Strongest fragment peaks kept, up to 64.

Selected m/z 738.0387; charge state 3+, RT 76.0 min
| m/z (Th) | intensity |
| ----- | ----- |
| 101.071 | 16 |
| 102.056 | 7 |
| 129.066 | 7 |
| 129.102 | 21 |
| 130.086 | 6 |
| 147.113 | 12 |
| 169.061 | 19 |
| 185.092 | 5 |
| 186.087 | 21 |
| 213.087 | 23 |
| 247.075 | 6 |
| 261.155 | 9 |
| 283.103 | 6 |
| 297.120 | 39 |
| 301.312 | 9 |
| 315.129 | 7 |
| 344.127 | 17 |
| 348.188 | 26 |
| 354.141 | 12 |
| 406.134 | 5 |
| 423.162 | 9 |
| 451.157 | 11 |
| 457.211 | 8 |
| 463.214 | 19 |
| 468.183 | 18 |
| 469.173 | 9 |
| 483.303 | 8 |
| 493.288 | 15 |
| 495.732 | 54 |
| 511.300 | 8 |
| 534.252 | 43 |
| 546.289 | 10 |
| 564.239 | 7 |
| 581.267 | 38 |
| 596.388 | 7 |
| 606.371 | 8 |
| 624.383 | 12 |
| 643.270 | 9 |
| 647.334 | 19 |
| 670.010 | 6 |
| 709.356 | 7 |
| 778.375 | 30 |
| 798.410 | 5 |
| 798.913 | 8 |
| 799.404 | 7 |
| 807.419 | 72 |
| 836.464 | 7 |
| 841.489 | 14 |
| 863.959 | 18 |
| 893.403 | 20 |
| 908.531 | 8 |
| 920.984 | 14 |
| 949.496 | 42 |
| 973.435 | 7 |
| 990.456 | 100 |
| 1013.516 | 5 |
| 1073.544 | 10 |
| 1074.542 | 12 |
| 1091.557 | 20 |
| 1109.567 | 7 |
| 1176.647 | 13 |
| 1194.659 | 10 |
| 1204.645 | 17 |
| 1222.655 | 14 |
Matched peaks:
m/z 990.456: y(9)
m/z 807.419: y(15)^2+
m/z 495.732: y(9)^2+
m/z 534.252: y(5)
m/z 949.496: y(18)^2+
m/z 297.120: b(3)-18
m/z 581.267: b(6)-18
m/z 778.375: y(7)
m/z 348.188: y(3)
m/z 213.087: internal-PD
m/z 186.087: internal-GQ
m/z 129.102: y(1)-18
m/z 1091.557: b(11)-18
m/z 893.403: y(8)
m/z 463.214: y(4)
m/z 647.334: y(6)
m/z 169.061: b(2)-18
m/z 468.183: b(5)-18
m/z 863.959: y(16)^2+
m/z 344.127: internal-PDM
m/z 1204.645: b(12)-18
m/z 101.071: immonium Q
m/z 1222.655: b(12)
m/z 920.984: y(17)^2+
m/z 147.113: y(1)
m/z 354.141: b(4)-18
m/z 624.383: internal-PVRGTI
m/z 1194.659: a(12)
m/z 261.155: y(2)
m/z 511.300: internal-PVRGT
m/z 457.211: internal-IPDM
m/z 798.913: y(15)-17^2+
m/z 1109.567: b(11)
m/z 102.056: a(1)
m/z 973.435: y(9)-17
m/z 709.356: y(13)^2+
m/z 315.129: b(3)
m/z 247.075: internal-DM
m/z 130.086: y(1)-17
m/z 1013.516: y(19)^2+
m/z 185.092: internal-PD-28
m/z 798.410: y(15)-18^2+
Candidate: EGQGNLPVRGTIPDMIADSNK (prob. 99%)
Modifications: none; Calculated monoisotopic mass: 2211.0954 Da; Matched intensity: 81%; Backbone bonds with an ion: 16 of 20; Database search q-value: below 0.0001; Protein match: NEDD8-activating enzyme E1 regulatory subunit (Nae1, Q8VBW6); Residues: 318-338

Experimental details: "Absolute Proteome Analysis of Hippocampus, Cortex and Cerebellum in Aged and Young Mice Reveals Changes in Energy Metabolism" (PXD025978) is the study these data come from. The sample under study is from Mus musculus. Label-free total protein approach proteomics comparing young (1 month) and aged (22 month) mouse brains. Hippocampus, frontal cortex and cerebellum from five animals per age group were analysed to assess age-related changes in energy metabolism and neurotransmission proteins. Sample details: strain: C57BL/10J; extract: SDS lysate, MED FASP LysC and trypsin digest. The protease used was trypsin. Setup: Q Exactive HF, HCD.